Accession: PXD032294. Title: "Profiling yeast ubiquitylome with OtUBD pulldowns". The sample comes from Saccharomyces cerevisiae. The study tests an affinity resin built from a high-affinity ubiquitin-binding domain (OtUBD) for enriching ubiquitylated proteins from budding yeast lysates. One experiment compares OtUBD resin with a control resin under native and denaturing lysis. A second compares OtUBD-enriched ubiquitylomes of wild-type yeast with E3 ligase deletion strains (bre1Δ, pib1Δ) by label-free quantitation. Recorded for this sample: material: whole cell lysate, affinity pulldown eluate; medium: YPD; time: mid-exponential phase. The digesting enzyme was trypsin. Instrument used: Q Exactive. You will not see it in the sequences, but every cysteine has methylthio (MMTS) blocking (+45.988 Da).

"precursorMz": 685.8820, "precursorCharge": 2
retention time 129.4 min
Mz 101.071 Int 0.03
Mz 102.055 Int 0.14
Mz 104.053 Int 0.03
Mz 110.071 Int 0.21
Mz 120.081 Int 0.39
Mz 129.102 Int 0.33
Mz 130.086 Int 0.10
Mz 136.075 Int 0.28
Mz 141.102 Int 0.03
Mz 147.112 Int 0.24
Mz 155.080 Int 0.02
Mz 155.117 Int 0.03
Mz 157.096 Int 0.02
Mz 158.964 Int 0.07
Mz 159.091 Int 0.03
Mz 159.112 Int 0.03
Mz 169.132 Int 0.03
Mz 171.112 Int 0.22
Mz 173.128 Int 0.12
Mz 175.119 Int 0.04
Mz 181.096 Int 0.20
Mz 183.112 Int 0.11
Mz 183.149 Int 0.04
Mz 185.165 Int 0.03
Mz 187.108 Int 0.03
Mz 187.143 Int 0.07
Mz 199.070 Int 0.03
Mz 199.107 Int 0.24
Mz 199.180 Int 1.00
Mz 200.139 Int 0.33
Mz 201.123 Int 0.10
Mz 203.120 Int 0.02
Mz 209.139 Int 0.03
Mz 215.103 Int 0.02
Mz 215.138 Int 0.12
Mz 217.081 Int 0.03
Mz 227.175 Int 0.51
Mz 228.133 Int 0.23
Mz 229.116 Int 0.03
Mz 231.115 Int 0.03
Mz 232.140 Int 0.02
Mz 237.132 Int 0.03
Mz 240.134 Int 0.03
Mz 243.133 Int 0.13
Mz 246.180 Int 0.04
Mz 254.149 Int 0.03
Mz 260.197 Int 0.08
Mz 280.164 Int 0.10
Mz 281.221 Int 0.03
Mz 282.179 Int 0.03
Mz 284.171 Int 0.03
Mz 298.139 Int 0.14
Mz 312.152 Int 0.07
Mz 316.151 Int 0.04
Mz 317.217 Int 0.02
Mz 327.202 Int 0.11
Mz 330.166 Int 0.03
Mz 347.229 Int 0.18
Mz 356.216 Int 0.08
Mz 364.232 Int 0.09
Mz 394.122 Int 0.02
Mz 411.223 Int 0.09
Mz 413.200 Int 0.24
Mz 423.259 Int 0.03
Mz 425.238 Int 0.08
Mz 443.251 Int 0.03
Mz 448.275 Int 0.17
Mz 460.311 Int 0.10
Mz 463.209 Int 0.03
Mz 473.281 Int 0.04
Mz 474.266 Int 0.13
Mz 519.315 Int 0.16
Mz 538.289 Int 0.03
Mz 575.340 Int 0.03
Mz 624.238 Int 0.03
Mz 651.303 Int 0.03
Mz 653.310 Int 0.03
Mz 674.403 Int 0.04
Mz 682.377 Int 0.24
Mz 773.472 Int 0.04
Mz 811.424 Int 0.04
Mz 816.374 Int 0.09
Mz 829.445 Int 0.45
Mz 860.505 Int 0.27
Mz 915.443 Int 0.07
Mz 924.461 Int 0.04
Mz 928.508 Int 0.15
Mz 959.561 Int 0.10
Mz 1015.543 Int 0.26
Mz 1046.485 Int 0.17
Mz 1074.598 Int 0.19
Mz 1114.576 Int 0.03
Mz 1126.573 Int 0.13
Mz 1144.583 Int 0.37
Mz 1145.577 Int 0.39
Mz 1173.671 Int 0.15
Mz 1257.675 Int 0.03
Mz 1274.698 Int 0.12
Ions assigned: y1 = 147.112 | y2 = 260.197 | y3 = 347.229 | y4 = 448.275 | y5 = 519.315 | y6 = 682.377 | y7 = 829.445 | y8 = 928.508 | y9 = 1015.543 | y10 = 1144.583 | y11 = 1257.675 | b2 = 227.175 | b3 = 356.216 | b4 = 443.251 | y1-H2O = 129.102 | y1-NH3 = 130.086 | y7-H2O = 811.424 | y10-H2O = 1126.573 | b4-H2O = 425.238 | a2 = 199.180 | internal SV-CO = 159.112 | internal SI-CO = 173.128 | internal SI-H2O = 183.112 | internal SV = 187.108 | internal ES-H2O = 199.070 | internal SI = 201.123 | internal LE-CO = 215.138 | internal ES = 217.081 | internal LE = 243.133 | internal ESV-H2O = 298.139 | internal LES-H2O = 312.152 | internal ESV = 316.151 | internal LES = 330.166 | immonium E = 102.055 | immonium F = 120.081 | immonium Y = 136.075
Peptide call: LLESVFYATSIK
Reliability: very strong, 99%
Precursor error: +0.1 ppm; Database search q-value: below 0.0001; Protein: SAGA complex/NuA4 acetyltransferase complex subunit TRA1 (TRA1, P38811); Organism: Saccharomyces cerevisiae